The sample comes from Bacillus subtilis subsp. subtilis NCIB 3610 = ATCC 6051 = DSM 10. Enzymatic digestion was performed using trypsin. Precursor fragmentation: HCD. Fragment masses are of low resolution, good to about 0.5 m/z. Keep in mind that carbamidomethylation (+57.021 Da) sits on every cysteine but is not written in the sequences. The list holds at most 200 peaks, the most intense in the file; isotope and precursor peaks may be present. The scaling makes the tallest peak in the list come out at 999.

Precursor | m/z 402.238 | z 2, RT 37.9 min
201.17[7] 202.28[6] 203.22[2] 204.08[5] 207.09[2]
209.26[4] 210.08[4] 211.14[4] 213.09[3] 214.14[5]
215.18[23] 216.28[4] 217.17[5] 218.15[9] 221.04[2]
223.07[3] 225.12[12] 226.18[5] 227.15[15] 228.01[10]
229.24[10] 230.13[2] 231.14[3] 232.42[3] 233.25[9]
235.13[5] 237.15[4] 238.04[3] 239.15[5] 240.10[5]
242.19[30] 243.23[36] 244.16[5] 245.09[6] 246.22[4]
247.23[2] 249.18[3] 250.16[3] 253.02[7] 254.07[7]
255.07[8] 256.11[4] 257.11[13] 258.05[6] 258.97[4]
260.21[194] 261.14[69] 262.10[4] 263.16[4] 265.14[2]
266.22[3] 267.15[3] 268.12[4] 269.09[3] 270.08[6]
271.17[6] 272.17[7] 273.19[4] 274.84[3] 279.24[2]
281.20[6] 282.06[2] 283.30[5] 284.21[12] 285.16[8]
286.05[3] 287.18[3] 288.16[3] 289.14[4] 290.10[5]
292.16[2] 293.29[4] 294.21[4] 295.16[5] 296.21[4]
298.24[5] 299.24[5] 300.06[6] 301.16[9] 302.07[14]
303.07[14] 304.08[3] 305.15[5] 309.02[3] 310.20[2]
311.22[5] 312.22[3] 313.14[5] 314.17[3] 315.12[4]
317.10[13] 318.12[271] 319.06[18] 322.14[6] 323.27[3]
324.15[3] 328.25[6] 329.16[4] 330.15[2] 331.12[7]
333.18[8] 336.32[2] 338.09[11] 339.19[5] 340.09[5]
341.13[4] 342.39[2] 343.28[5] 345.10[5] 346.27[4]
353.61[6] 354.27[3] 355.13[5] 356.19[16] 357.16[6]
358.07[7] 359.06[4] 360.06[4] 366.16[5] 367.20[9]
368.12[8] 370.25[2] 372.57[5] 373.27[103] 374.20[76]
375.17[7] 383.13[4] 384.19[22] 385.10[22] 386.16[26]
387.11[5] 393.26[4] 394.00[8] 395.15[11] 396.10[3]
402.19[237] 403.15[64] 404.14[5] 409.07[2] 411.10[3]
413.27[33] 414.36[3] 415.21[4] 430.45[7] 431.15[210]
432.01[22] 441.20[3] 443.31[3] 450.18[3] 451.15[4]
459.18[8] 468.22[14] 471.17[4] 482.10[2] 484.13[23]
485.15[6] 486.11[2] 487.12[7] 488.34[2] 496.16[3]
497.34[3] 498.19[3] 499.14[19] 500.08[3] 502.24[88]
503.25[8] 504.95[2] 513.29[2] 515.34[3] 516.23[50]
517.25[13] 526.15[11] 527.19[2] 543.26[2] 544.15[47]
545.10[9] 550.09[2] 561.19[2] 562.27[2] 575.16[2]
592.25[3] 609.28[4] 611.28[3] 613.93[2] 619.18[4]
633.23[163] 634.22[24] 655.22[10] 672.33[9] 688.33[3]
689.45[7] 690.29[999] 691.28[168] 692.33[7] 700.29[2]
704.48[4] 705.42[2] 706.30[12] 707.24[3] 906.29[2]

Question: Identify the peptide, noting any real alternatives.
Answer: IGMEILK (almost certain)

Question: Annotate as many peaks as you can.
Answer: 260.21 is y2, 373.27 is y3, 502.24 is y4, 633.23 is y5, 690.29 is y6, 431.15 is b4, 544.15 is b5, 242.19 is y2-H2O, 484.13 is y4-H2O, 413.27 is b4-H2O, 516.23 is a5, 414.36 is b4-H2O isotope, 432.01 is b4 isotope, 485.15 is y4-H2O isotope, 503.25 is y4 isotope, 545.10 is b5 isotope, 634.22 is y5 isotope, 691.28 is y6 isotope

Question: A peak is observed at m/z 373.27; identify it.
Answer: m/z 373.27 is y3: the last 3 residues (ILK), charge 1+.

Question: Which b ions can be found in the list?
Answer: b4 and b5.